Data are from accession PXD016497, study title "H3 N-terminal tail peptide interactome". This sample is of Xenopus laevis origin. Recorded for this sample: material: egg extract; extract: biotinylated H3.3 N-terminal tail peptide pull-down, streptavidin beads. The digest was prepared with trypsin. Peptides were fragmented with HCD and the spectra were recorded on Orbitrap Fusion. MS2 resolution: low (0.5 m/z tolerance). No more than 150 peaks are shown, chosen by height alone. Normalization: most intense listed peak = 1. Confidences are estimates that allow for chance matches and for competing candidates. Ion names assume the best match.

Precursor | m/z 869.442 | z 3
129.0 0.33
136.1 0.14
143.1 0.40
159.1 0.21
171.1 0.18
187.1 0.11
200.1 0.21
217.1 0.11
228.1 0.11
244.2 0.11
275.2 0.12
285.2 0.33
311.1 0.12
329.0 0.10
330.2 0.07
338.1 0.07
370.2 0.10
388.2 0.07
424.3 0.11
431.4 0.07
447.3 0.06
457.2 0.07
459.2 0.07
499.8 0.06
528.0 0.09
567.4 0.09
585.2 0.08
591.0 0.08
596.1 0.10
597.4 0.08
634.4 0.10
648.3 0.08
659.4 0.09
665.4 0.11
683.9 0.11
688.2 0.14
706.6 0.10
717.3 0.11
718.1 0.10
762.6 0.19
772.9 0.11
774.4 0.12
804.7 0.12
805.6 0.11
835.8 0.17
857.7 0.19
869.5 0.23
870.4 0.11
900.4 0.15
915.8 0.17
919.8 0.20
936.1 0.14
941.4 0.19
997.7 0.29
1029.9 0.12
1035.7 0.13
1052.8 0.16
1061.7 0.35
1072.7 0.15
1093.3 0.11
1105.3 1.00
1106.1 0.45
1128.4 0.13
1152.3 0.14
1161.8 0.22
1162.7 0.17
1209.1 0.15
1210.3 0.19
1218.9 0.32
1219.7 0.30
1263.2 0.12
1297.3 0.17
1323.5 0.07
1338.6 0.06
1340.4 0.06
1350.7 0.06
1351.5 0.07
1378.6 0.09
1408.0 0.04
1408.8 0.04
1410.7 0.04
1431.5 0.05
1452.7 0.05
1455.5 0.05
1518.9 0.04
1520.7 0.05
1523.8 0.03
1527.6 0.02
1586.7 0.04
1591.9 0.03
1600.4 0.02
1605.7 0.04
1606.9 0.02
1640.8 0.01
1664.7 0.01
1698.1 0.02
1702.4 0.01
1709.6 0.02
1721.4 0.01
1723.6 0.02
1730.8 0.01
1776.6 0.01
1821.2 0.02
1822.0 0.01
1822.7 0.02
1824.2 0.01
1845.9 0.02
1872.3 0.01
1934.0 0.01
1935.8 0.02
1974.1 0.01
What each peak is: 275.2 [y2] | 388.2 [y3] | 244.2 [y4 2+] | 1730.8 [y14] | 915.8 [y15 2+] | 1061.7 [y17 2+] | 1105.3 [y18 2+] | 1161.8 [y19 2+] | 1218.9 [y20 2+] | 171.1 [b2] | 285.2 [b3] | 659.4 [b12 2+] | 717.3 [b13 2+] | 129.0 [y1-H2O] | 1052.8 [y17-H2O 2+] | 597.4 [b6-NH3] | 143.1 [a2] | 457.2 [a5] | 370.2 [y3-H2O or a4] | 772.9 [b14-NH3 2+ or b14-H2O 2+] | 136.1 [imm. Y] | 159.1 [imm. W]
Proposed sequence: GINLSEYVIRGDDEEWNEVLKK
Posterior probability: 99%
Modifications: none; Calculated mass: 2605.3024 Da; Share of listed intensity explained: 36%; Precursor neutral mass: 2605.304 Da; Order not fixed by the main ion series: G1-I2, E6-Y7, I9-D12, E14-E18